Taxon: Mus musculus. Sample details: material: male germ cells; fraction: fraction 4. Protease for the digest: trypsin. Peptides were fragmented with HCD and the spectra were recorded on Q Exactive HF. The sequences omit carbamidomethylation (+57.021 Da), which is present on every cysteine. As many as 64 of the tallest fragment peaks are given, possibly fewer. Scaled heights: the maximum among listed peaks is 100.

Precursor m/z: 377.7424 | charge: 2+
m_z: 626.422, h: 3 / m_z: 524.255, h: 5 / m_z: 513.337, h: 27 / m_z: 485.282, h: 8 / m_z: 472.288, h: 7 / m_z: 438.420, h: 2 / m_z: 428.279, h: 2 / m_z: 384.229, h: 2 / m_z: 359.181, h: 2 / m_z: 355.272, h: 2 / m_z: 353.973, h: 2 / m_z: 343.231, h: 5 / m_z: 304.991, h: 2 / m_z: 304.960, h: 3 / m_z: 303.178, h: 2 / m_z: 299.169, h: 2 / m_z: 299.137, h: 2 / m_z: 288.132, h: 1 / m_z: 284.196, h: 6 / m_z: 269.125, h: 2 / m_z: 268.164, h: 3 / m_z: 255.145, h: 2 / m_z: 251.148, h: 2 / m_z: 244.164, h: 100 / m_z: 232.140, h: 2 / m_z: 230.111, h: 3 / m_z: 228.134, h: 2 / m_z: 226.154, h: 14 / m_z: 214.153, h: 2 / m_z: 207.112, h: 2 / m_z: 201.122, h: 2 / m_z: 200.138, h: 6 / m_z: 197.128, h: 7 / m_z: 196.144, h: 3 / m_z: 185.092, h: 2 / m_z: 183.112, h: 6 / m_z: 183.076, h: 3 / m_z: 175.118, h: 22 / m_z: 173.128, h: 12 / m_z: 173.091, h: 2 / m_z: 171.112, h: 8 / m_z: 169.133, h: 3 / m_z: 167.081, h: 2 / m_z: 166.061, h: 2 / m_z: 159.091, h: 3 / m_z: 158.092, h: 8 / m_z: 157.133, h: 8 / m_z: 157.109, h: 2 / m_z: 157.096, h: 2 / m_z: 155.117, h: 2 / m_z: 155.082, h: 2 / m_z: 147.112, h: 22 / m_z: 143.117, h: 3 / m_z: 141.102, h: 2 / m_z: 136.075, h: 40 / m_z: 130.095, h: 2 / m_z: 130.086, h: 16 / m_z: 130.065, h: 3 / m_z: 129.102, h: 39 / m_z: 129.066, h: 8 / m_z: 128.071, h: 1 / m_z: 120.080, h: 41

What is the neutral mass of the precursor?
That works out to 753.470 Da: (m/z − 1.00728) × 2.

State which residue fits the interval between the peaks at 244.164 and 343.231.
The separation is 99.067, consistent with valine (V) at residue mass 99.068.

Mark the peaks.
147.112 [y1], 244.164 [y2], 343.231 [y3], 513.337 [y5], 626.422 [y6], 129.066 [b2], 299.169 [b4], 129.102 [y1-H2O], 130.086 [y1-NH3], 226.154 [y2-H2O], 214.153 [a3], 284.196 [internal IGL]

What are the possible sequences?
GAIGLVPK
Confidence in the match: 99%
Could also be: none

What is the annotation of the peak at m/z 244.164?
The annotation at m/z 244.164 is y2, which stands for the last 2 residues (PK), charge 1+.

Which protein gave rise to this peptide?
Src kinase-associated phosphoprotein 2 (Skap2, Q3UND0), residues 342 to 349.

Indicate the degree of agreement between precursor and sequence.
m/z (calc) = 377.7447; error = -6.1 ppm.

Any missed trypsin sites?
Missed sites: 0.